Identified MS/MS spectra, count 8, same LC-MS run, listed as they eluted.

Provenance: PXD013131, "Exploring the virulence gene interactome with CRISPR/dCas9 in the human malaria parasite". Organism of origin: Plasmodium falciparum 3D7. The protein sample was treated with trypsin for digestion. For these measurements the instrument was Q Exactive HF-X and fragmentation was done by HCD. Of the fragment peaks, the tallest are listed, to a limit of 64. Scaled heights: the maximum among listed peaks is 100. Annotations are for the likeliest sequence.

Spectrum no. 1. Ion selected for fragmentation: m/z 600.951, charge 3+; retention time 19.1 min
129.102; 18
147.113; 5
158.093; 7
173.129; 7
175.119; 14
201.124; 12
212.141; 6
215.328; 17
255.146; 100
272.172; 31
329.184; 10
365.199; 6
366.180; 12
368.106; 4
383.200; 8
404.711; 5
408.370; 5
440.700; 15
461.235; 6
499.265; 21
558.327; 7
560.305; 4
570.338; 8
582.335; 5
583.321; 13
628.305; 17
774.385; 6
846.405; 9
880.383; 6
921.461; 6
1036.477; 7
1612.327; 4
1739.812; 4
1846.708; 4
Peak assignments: 175.119 y1 +R | 774.385 y6 | 921.461 y7 +F | 461.235 y7++ | 1036.477 y8 +D | 499.265 b4 | 628.305 b5 +E | 880.383 b7 +HD | 440.700 b7++ | 158.093 y1-NH3
Peptide call: RLNDEHDFNNEKNR (0.90)
Elemental formula: C73H113N27O27
Matched intensity: 26%
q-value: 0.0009
Source protein: GYF domain-containing protein (PF3D7_0604500, C6KSP3)

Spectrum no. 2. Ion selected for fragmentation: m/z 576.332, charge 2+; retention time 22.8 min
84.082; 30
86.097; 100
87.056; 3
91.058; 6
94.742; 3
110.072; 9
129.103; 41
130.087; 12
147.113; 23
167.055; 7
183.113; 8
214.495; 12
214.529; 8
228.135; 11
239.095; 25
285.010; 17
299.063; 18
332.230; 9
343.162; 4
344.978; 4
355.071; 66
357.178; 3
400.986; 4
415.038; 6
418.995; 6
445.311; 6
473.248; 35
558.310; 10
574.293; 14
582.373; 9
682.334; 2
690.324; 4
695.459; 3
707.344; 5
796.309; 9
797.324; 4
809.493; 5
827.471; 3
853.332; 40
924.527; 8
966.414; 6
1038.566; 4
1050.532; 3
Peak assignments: 147.113 y1 +K | 332.230 y3 +GK | 445.311 y4 +L | 582.373 y5 +H | 695.459 y6 +L | 809.493 y7 +N | 924.527 y8 +D | 1038.566 y9 +N | 228.135 b2 +LN | 343.162 b3 +D | 707.344 b6 +NLH | 129.103 y1-H2O | 130.087 y1-NH3 | 690.324 b6-NH3 | 84.082 imm. K-NH3 | 86.097 imm. L/I | 87.056 imm. N | 110.072 imm. H
Peptide call: LNDNLHLGKK (0.99)
Elemental formula: C50H86N16O15
Matched intensity: 47%
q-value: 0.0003
Source protein: Merozoite surface protein 1 (MSP1, Q8I0U8)

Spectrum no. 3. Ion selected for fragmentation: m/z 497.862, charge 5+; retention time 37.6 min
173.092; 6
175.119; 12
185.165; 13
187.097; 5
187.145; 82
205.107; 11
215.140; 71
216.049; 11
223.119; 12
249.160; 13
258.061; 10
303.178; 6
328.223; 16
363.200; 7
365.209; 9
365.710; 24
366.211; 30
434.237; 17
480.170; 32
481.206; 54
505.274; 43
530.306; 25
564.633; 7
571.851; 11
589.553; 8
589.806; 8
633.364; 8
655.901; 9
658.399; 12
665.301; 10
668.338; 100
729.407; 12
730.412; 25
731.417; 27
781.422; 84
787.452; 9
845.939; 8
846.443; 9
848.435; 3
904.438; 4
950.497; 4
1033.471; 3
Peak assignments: 175.119 y1 +R | 303.178 y2 +Q | 530.306 y4 +NI | 658.399 y5 +K | 787.452 y6 +E | 950.497 y7 +Y | 589.806 y9++ +DL | 845.939 y14++ | 846.443 y14++ 13C
Peptide call: IQGPHYVPGEKTDLYEKNIQR (0.90)
Elemental formula: C111H173N31O34
Matched intensity: 11%
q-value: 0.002
Source protein: Elongation factor 2 (PF3D7_1451100, Q8IKW5)

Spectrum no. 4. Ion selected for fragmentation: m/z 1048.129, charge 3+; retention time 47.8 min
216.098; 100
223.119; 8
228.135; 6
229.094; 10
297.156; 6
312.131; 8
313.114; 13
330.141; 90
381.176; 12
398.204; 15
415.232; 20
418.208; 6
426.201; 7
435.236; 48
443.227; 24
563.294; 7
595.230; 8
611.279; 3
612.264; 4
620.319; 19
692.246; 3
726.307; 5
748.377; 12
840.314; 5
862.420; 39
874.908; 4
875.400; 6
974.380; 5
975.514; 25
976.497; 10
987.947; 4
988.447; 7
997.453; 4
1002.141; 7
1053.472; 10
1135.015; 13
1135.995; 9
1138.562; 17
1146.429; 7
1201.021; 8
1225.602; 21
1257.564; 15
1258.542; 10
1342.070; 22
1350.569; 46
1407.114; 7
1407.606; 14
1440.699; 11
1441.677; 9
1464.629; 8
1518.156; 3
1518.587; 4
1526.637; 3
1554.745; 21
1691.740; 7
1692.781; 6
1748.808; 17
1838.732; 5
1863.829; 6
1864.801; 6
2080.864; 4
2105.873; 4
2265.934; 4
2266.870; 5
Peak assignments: 435.236 y3 +PYR | 563.294 y4 +Q | 620.319 y5 +G | 748.377 y6 +Q | 862.420 y7 +N | 975.514 y8 +I | 1138.562 y9 +Y | 1225.602 y10 +S | 1440.699 y12 +NT | 1554.745 y13 +N | 1748.808 y15 +GH | 874.908 y15++ | 1863.829 y16 +D | 1053.472 y18++ +NQ | 1135.015 y19++ +Y | 1257.564 y21++ +NM | 1350.569 y23++ +GE | 1407.114 y24++ +I | 216.098 b2 +TN | 330.141 b3 +N | 443.227 b4 +I | 418.208 y3-NH3 | 987.947 y17-NH3++ | 1342.070 y23-NH3++ | 312.131 b3-H2O | 313.114 b3-NH3 | 426.201 b4-NH3 | 611.279 b6-H2O | 612.264 b6-NH3 | 726.307 b7-NH3 | 415.232 a4 | 228.135 internal NI | 229.094 internal NN | 988.447 y17-NH3++ 13C | 1407.606 y24++ 13C
Peptide call: TNNIGENMYNQDGHNNTSYINQGQPYR (0.99)
Elemental formula: C130H192N42O48S
Matched intensity: 78%
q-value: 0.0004
Source protein: Protein transport protein Sec24A (PF3D7_1361100, C0H5J6)

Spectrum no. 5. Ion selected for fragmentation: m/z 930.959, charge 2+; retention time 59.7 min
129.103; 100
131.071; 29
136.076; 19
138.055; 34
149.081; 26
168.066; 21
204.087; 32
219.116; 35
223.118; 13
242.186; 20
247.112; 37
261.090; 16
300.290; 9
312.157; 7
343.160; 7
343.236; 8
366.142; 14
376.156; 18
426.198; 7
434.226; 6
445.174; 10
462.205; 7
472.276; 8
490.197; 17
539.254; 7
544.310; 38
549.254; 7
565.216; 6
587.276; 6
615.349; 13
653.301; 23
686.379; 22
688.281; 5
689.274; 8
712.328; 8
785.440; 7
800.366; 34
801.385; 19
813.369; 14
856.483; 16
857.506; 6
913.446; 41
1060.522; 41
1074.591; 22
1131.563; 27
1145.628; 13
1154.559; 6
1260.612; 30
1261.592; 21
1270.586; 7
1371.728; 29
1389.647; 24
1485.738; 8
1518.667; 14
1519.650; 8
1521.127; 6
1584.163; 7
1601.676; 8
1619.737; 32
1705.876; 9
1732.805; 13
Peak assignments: 539.254 y4 | 653.301 y5 +N | 800.366 y6 +F | 913.446 y7 +L | 1060.522 y8 +F | 1131.563 y9 +A | 1260.612 y10 +E | 1389.647 y11 +E | 1518.667 y12 +E | 1619.737 y13 +T | 1732.805 y14 +L | 242.186 b2 +KL | 343.236 b3 +T | 472.276 b4 +E | 801.385 b7 +EEA | 136.076 imm. Y
Peptide call: KLTEEEAFLFNSNYR (0.99)
Elemental formula: C84H125N21O27
Matched intensity: 32%
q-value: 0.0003
Source protein: PRE-binding protein (PF3D7_1011800, Q8IJS7)

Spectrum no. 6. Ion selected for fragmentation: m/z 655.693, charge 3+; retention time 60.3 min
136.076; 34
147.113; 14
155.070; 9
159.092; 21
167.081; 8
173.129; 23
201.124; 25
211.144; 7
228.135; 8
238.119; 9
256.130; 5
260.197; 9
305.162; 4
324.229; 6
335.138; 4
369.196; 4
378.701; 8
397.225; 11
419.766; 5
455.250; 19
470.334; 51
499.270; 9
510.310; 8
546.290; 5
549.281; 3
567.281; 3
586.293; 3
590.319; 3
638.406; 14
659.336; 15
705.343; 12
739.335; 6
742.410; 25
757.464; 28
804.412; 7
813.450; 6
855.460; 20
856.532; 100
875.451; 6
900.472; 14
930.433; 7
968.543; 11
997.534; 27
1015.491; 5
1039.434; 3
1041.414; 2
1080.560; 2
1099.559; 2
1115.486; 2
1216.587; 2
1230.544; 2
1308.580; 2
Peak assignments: 147.113 y1 +K | 546.290 y5 | 742.410 y7 +PV | 813.450 y8 +A | 900.472 y9 +S | 997.534 y10 +P | 499.270 y10++ | 659.336 b7 | 378.701 b8++ +P | 855.460 b9 +V | 968.543 b10 +I | 238.119 internal PSA-H2O | 256.130 internal PSA | 567.281 internal PSAPVD
Peptide call: SASKGDLPVIPSAPVDLNGK (0.90)
Elemental formula: C86H145N23O29
Matched intensity: 27%
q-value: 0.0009
Source protein: Probable ATP-dependent 6-phosphofructokinase (PF3D7_0915400, Q8I2Z8)

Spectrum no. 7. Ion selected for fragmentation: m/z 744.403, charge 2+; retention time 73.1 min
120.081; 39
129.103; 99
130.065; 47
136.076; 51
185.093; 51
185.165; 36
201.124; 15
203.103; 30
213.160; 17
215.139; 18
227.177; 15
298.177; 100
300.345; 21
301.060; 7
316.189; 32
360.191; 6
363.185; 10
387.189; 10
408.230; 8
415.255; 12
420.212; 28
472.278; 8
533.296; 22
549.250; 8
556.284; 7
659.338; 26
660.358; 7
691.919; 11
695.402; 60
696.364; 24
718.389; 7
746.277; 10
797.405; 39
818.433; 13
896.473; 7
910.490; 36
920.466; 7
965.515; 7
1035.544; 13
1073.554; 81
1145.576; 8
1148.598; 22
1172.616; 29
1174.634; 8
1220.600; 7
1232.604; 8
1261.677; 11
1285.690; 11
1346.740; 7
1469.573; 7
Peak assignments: 363.185 y3 +SEK | 420.212 y4 +G | 533.296 y5 +L | 696.364 y6 +Y | 797.405 y7 +T | 910.490 y8 +L | 1073.554 y9 +Y | 1172.616 y10 +V | 1285.690 y11 +L | 203.103 b2 +TT | 316.189 b3 +L | 415.255 b4 +V | 129.103 y1-H2O | 185.093 b2-H2O | 298.177 b3-H2O | 185.165 internal LV-CO | 213.160 internal LV | 215.139 internal TL | 387.189 internal LGSE | 136.076 imm. Y
Peptide call: TTLVYLTYLGSEK (0.99)
Elemental formula: C69H110N14O22
Matched intensity: 63%
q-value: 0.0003
Source protein: Exportin-1, putative (PF3D7_0302900, O77312)

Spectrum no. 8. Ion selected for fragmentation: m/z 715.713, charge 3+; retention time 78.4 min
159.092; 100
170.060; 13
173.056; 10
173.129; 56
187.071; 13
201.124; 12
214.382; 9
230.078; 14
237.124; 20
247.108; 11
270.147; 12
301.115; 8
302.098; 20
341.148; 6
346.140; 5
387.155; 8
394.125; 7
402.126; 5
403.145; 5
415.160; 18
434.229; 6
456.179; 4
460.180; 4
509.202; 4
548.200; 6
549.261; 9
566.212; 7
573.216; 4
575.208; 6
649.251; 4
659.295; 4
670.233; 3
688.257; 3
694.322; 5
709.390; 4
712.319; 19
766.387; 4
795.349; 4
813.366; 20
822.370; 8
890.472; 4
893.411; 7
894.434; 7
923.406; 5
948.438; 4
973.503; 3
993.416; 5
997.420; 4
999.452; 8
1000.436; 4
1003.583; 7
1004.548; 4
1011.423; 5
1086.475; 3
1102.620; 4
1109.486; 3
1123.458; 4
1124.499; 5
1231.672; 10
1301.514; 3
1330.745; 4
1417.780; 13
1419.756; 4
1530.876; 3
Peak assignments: 890.472 y7 | 1102.620 y9 +VI | 1231.672 y10 +E | 1330.745 y11 +V | 1417.780 y12 +S | 709.390 y12++ | 1530.876 y13 +I | 201.124 b2 +SI | 173.129 a2
Peptide call: SINDNAISVEVIQNIMEKK (0.90)
Elemental formula: C91H157N25O32S
Matched intensity: 18%
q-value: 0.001
Source protein: Voltage-dependent anion-selective channel protein, putative (PF3D7_1432100, Q8ILE3)